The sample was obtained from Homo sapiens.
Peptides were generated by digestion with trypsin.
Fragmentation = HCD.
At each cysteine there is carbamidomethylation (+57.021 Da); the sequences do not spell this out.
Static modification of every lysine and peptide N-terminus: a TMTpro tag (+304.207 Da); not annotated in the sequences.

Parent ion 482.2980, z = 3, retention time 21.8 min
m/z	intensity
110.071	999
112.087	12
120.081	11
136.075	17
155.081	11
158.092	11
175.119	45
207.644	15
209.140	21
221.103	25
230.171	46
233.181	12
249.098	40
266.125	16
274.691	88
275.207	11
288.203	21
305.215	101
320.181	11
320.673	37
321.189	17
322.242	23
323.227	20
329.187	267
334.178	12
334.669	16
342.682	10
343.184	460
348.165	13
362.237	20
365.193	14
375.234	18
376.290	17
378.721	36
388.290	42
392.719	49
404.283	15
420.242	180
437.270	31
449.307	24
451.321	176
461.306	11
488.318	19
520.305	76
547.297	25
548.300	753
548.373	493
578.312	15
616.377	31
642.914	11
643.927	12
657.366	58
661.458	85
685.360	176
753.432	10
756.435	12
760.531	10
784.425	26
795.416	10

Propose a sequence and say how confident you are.
DQHVLPK (prob. 0.99)

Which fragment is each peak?
110.071 -> H immonium, 266.125 -> internal QH, 274.691 -> y2++, 305.215 -> tag ion, 334.178 -> b3-H2O++, 334.669 -> b3-NH3++, 343.184 -> b3++, 365.193 -> internal QHV, 392.719 -> b4++, 420.242 -> b1, 451.321 -> y1, 520.305 -> a2, 548.300 -> b2, 548.373 -> y2, 657.366 -> a3, 661.458 -> y3, 685.360 -> b3, 756.435 -> a4, 760.531 -> y4, 784.425 -> b4

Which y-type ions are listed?
y1, y2, y3 and y4.

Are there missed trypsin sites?
There are none.